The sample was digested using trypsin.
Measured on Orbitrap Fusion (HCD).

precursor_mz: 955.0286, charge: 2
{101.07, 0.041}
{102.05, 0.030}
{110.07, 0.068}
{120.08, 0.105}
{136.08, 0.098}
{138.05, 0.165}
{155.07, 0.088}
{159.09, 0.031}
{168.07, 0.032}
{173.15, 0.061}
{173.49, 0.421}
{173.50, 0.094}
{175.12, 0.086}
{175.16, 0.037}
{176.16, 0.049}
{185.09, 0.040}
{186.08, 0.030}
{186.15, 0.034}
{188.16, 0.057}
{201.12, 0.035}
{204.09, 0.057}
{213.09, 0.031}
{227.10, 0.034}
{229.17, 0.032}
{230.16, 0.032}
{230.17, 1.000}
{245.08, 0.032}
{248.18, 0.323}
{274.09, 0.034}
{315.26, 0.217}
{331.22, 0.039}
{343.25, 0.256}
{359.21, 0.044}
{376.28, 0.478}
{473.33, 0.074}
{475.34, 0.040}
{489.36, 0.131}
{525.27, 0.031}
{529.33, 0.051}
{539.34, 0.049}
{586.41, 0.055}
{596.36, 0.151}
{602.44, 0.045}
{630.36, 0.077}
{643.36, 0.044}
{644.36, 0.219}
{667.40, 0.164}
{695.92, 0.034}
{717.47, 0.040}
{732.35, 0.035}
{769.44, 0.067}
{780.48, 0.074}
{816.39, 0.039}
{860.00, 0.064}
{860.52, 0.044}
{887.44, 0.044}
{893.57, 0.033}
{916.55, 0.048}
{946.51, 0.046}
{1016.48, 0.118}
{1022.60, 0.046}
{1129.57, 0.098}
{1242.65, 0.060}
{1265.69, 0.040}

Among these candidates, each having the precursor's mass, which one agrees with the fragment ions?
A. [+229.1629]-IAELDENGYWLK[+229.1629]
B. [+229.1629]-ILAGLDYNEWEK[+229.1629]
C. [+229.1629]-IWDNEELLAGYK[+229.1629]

Answer: C

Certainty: high, 99%
Fragment assignments:
| m/z | ion |
|---|---|
| 376.28 | y1 |
| 539.34 | y2 |
| 596.36 | y3 |
| 667.40 | y4 |
| 780.48 | y5 |
| 893.57 | y6 |
| 1022.60 | y7 |
| 1265.69 | y9 |
| 343.25 | b1 |
| 529.33 | b2 |
| 644.36 | b3 |
| 887.44 | b5 |
| 1016.48 | b6 |
| 1129.57 | b7 |
| 1242.65 | b8 |
| 315.26 | a1 |
| 946.51 | parent-NH3^2 |
| 102.05 | imm E |
| 136.08 | imm Y |
| 159.09 | imm W |
| 230.17 | whole tag |